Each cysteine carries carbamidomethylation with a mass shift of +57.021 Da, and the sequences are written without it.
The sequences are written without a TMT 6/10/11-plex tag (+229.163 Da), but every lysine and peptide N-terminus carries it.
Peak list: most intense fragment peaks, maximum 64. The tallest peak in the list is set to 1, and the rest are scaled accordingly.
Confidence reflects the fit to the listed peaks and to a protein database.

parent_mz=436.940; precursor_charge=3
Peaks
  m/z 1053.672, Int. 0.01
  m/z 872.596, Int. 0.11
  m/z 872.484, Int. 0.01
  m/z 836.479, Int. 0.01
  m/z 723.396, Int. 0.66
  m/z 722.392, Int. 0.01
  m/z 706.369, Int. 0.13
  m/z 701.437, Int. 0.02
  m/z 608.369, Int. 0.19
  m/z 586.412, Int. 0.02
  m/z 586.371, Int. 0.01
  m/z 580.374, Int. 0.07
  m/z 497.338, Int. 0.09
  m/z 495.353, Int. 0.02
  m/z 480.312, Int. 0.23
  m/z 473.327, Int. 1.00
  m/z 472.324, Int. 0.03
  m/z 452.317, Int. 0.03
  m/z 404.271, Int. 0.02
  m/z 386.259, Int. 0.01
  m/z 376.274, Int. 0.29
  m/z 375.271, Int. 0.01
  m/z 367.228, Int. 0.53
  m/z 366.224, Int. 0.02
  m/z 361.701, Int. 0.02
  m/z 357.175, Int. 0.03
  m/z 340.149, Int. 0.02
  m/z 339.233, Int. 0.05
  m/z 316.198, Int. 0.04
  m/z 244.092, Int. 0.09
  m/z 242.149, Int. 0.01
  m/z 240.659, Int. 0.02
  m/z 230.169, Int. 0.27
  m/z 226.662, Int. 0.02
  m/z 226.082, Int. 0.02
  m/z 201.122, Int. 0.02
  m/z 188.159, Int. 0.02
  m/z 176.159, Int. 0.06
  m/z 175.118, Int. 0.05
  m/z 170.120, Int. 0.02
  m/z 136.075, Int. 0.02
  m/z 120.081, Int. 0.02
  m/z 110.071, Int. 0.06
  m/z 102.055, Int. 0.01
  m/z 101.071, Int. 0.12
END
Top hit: HIQDLPK
Conf.: 99%
Chemical formula: C54[13C]8H103N13[15N]2O15
Backbone bonds with an ion: 6 of 6
Protein match: PPPDE domain-containing protein (NEMVEDRAFT_v1g83774, A7RJX2)
Residues: 124-130
Species: Nematostella vectensis
Precursor neutral mass: 1307.798 Da
Order not fixed by the main ion series: none
Fragment ions: 473.327 = y2, 723.396 = b4, 367.228 = b1, 376.274 = y1, 230.169 = intact tag, 480.312 = b2, 608.369 = b3, 706.369 = b4-NH3, 101.071 = imm Q, 244.092 = internal QD, 580.374 = a3, 110.071 = imm H, 339.233 = a1, 452.317 = a2, 357.175 = internal IQD, 240.659 = b2++, 586.412 = y3, 701.437 = y4, 242.149 = internal IQ, 836.479 = b5

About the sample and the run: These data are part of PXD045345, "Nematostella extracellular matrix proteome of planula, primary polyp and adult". Species: Nematostella vectensis. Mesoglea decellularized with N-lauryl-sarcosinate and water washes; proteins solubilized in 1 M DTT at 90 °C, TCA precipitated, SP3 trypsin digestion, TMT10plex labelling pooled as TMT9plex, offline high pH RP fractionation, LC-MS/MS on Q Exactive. The sample: material: decellularized mesoglea (extracellular matrix). The protease used was trypsin. Mass spectrometer: Q Exactive.